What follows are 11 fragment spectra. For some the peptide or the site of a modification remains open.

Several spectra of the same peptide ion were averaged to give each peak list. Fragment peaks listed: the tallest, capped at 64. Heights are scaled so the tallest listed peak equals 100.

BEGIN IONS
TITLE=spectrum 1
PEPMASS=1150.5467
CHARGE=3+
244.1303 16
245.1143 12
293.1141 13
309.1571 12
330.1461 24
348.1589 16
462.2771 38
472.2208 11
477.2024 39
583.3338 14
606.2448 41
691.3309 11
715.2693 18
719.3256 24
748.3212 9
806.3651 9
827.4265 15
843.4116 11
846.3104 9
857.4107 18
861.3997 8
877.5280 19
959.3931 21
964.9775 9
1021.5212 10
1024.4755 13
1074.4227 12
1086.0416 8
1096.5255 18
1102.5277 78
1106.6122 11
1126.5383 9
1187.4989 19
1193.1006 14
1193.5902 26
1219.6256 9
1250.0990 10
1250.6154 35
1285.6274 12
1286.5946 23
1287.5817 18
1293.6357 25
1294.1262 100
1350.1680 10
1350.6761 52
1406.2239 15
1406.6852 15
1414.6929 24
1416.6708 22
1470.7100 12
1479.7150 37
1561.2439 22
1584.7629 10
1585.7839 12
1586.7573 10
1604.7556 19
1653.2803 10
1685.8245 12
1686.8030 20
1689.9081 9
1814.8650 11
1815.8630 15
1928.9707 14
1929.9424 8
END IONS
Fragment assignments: 462.2771 y4 | 748.3212 b7 | 861.3997 b8 +L | 1414.6929 b25^2+ | 1286.5946 y22-NH3^2+ | 309.1571 b4-H2O | 472.2208 b5-H2O | 843.4116 b8-H2O
Assignment: AAPSYEELSNSQELLE[+79.9663]TGIKVIDLM[+15.9949]C[+57.0215]PFAK
Certainty: toss-up, 60%

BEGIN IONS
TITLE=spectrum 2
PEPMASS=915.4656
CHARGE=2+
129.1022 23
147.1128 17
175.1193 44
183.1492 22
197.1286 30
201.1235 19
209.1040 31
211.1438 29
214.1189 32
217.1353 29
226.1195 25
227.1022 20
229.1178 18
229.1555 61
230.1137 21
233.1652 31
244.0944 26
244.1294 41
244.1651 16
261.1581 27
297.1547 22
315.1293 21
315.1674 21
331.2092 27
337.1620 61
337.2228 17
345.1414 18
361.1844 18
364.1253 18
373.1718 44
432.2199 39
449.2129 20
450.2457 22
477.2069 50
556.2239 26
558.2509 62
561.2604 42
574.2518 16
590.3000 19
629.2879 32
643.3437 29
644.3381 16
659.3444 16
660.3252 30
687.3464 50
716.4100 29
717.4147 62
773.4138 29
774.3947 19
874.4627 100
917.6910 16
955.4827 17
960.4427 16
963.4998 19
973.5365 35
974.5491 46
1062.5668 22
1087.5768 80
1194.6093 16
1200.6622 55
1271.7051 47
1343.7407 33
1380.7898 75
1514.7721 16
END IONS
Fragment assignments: 175.1193 y1 +R | 361.1844 y3 +GE | 432.2199 y4 +A | 561.2604 y5 +E | 660.3252 y6 +V | 773.4138 y7 +L | 874.4627 y8 +T | 973.5365 y9 +V | 1087.5768 y10 +N | 1200.6622 y11 +L | 1271.7051 y12 +A | 244.1651 a3 | 297.1547 int. NVT-H2O | 315.1674 int. NVT
Assignment: GLTNE[+43.9898]ALNVTLVEAGER
Certainty: near certain, 99%

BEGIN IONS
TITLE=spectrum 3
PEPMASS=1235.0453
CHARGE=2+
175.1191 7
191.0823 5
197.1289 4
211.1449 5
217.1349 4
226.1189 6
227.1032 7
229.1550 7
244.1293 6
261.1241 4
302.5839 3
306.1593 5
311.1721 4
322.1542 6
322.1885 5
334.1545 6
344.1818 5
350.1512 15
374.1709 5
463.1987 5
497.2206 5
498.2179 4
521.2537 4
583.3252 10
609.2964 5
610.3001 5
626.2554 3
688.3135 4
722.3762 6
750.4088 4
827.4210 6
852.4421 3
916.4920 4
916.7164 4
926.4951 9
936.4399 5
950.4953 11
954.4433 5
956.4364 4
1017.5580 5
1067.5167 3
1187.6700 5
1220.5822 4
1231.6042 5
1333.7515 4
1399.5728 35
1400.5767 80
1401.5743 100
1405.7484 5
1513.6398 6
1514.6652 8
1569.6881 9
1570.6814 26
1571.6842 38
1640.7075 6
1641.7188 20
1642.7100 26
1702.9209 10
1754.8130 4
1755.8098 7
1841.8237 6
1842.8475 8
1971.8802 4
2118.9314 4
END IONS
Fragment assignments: 175.1191 y1 +R | 322.1885 y2 +F | 609.2964 y5 +ASE | 722.3762 y6 +I | 950.4953 y8 +VE | 350.1512 b2 +YW | 497.2206 b3 +F | 626.2554 b4 +E | 954.4433 b8 | 1067.5167 b9 +I | 936.4399 b8-H2O | 322.1542 a2
Assignment: YWFESLAGIPC[+57.0215]D[+79.9663]VEIASEFR
Certainty: very likely, 90%

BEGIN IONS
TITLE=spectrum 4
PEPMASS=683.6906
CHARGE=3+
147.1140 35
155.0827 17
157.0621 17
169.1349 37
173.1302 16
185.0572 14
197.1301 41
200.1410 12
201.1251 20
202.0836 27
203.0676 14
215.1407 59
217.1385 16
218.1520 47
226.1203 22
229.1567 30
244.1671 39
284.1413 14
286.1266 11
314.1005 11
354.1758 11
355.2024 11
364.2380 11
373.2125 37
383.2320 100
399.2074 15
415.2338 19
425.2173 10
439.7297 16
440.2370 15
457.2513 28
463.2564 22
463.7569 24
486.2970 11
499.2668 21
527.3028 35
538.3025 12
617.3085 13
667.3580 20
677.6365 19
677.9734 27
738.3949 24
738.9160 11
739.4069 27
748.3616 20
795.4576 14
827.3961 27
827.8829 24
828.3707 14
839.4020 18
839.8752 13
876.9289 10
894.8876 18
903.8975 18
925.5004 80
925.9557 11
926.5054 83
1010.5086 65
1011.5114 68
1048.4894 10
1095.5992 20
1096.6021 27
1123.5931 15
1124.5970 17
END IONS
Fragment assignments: 147.1140 y1 +K | 373.2125 y3 +PE | 486.2970 y4 +L | 364.2380 y6^2+ +IK | 738.9160 y12^2+ | 795.4576 y13^2+ +I | 202.0836 b2 +SN | 355.2024 y3-H2O | 185.0572 b2-NH3 | 314.1005 b3-NH3
Assignment: SNEEIEVMFKDIKLPEK
Certainty: very likely, 90%

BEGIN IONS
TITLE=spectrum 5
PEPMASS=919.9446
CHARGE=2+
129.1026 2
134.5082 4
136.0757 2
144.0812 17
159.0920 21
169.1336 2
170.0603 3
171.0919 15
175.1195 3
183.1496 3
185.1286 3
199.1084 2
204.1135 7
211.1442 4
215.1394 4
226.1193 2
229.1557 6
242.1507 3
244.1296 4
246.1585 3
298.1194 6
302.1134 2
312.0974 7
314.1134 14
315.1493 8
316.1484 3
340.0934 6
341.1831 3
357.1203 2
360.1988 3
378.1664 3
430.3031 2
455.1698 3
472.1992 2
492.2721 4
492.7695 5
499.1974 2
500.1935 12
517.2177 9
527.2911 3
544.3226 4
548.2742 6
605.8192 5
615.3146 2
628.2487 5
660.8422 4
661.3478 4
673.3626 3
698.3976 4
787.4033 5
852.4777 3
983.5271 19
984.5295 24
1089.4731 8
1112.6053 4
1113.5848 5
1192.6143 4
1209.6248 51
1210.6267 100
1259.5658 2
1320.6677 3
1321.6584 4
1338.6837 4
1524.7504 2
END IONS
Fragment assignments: 175.1195 y1 +R | 246.1585 y2 +A | 360.1988 y3 +N | 544.3226 y5 +AL | 673.3626 y6 +E | 787.4033 y7 +N | 983.5271 y9 +PV | 492.2721 y9^2+ | 1209.6248 y11 +PE | 527.2911 y5-NH3 | 548.2742 y10-NH3^2+ | 1192.6143 y11-NH3 | 1320.6677 y12-NH3 | 660.8422 y12-NH3^2+ | 298.1194 b2-H2O | 159.0920 imm. W | 661.3478 y12-NH3^2+ isotope
Assignment: WD[+14.0157]WQPEPVNEALNAR
Certainty: near certain, 99%

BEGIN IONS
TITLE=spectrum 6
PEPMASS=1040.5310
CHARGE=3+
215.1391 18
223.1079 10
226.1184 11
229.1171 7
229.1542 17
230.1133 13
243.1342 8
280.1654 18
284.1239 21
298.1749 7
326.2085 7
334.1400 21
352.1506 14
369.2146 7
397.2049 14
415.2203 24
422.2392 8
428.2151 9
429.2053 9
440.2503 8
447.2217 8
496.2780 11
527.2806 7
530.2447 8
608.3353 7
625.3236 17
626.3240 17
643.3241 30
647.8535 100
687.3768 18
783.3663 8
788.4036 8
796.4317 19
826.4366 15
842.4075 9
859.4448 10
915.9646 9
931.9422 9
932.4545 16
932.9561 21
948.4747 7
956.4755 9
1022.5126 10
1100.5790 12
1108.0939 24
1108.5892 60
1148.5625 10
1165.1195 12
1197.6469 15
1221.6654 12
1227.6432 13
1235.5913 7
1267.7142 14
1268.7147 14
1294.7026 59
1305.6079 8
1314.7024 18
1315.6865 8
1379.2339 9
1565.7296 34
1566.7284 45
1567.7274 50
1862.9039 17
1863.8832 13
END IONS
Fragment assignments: 687.3768 y7 | 788.4036 y8 +T | 859.4448 y9 +A | 1100.5790 y12 +GAI | 1197.6469 y13 +P | 1294.7026 y14 +P | 647.8535 y14^2+ | 1022.5126 y21^2+ | 429.2053 b4 | 530.2447 b5 +T | 842.4075 y9-NH3 | 226.1184 int. PGA | 369.2146 int. TGLP
Assignment: ADLETPTAYNTYTITGLPPGAIATPGADSLK
Certainty: likely, 80%
Not ruled out: [+71.0371]-DLETPTAYNTYTITGLPPGAIATPGADSLK [long shot, 10%]
Another sequence also explains some of the peaks.

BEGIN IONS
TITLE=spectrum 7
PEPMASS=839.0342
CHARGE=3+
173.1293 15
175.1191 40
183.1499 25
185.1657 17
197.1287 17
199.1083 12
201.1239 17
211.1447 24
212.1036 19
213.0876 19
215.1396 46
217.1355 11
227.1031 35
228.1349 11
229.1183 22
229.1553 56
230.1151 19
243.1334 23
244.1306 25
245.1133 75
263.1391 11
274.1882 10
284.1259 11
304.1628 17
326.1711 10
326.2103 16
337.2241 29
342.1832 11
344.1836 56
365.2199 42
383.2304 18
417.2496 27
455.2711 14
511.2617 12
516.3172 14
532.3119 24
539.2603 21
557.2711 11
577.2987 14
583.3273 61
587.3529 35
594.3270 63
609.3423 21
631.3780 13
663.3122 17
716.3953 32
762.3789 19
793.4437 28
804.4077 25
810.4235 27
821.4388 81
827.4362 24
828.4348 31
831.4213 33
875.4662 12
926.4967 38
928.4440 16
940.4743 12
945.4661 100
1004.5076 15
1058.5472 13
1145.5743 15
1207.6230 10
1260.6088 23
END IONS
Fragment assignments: 175.1191 y1 +R | 304.1628 y2 +E | 417.2496 y3 +I | 516.3172 y4 +V | 587.3529 y5 +A | 716.3953 y6 +E | 831.4213 y7 +D | 945.4661 y8 +N | 1058.5472 y9 +I | 1145.5743 y10 +S | 1260.6088 y11 +D | 243.1334 b2 +EL | 557.2711 b5 +AGW | 928.4440 y8-NH3 | 539.2603 b5-H2O | 215.1396 a2
Assignment: ELAGWMC[+57.0215]D[+79.9663]VLDSINDEAVIER
Certainty: near certain, 99%

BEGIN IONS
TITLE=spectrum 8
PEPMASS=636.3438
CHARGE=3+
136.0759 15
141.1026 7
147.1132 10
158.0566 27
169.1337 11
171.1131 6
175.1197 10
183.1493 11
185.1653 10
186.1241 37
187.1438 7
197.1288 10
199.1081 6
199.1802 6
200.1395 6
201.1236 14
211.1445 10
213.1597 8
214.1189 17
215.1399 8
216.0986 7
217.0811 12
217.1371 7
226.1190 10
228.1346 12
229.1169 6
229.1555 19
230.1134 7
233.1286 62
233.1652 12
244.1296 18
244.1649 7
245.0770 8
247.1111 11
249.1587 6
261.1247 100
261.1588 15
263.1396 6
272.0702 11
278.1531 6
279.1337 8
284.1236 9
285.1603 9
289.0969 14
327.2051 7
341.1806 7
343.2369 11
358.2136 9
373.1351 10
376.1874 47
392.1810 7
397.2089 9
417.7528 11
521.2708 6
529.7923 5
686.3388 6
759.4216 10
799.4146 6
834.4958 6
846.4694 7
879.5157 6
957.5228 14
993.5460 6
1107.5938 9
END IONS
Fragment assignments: 147.1132 y1 +K | 343.2369 y3 +PV | 879.5157 y8 | 993.5460 y9 +N | 1107.5938 y10 +N | 229.1555 y2-NH3
Assignment: NM[+15.9949]IN[+28.0313]VALNNGTLQHPVK
Certainty: very likely, 85%

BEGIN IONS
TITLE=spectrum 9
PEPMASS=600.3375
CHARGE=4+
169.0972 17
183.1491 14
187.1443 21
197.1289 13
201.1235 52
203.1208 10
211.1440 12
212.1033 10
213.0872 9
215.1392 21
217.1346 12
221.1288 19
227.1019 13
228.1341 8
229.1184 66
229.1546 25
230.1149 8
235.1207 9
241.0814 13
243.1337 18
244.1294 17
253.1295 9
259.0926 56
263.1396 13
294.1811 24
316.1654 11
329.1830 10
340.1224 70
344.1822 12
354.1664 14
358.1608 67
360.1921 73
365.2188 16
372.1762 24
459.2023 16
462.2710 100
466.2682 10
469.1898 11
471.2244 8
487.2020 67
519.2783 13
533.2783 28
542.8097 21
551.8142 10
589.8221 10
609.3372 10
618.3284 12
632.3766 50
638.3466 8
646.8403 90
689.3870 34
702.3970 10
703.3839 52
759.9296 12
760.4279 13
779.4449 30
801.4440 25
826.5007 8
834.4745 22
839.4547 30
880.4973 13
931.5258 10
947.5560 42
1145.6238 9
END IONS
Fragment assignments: 294.1811 y2 +FK | 365.2188 y3 +A | 462.2710 y4 +P | 632.3766 y6 +GI | 779.4449 y7 +F | 880.4973 y8 +T | 702.3970 b6 | 839.4547 b7 +H | 533.2783 b9^2+ +PE | 589.8221 b10^2+ +I | 618.3284 b11^2+ +G | 646.8403 b12^2+ +G | 703.3839 b13^2+ +L | 759.9296 b14^2+ +L | 801.4440 b15-H2O^2+ | 228.1341 int. IGG | 316.1654 int. PAF | 760.4279 b14^2+ isotope
Assignment: [+14.0157]-AVVFDRHPEIGGLLTFGIPAFK
Certainty: near certain, 99%

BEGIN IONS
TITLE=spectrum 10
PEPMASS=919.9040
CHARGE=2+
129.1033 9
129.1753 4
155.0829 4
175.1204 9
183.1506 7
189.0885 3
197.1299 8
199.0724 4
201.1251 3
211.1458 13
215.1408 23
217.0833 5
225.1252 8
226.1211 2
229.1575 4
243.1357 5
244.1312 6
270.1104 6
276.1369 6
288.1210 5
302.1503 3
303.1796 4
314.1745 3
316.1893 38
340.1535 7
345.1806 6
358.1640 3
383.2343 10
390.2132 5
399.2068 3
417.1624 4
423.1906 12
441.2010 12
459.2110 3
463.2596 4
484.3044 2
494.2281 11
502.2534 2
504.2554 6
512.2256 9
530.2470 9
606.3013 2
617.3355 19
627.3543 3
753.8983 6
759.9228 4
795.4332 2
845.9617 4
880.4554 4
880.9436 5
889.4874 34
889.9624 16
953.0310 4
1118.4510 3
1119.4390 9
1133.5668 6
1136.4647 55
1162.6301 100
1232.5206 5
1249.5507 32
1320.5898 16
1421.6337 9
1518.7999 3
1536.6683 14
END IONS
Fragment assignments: 175.1204 y1 +R | 303.1796 y2 +Q | 390.2132 y3 +S | 504.2554 y4 +N | 243.1357 b2 +EI | 358.1640 b3 +D | 459.2110 b4 +T | 530.2470 b5 +A | 225.1252 b2-H2O | 340.1535 b3-H2O | 441.2010 b4-H2O | 215.1408 a2 | 502.2534 a5
Assignment: EIDTAIC[+57.0215]DSLGGCNSQR
Certainty: near certain, 99%

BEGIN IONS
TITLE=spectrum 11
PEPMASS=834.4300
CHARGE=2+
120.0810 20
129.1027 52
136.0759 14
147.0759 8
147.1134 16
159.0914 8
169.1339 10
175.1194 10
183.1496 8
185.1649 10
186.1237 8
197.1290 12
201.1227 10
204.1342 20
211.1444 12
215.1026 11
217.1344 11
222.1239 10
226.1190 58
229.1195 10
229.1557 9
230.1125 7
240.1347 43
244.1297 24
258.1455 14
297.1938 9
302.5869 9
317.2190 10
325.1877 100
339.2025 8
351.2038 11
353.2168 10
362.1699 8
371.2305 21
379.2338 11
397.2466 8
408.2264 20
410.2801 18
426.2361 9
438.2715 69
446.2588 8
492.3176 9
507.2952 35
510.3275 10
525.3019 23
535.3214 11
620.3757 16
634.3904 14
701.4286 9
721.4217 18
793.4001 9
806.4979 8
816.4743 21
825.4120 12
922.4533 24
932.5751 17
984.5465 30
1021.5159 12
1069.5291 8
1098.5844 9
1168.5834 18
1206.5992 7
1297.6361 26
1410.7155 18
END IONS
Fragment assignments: 147.1134 y1 +K | 204.1342 y2 +G | 317.2190 y3 +L | 446.2588 y4 +E | 793.4001 y7 +EFA | 922.4533 y8 +E | 1021.5159 y9 +V | 1168.5834 y10 +F | 1297.6361 y11 +E | 1410.7155 y12 +I | 258.1455 b2 +EK | 371.2305 b3 +I | 129.1027 y1-H2O | 186.1237 y2-H2O | 240.1347 b2-H2O | 353.2168 b3-H2O | 825.4120 precursor-H2O^2+ | 120.0810 imm. F
Assignment: EKIEFVEEFAELGK
Certainty: near certain, 99%

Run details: The sample was taken from Escherichia coli. Precursors were fragmented using HCD.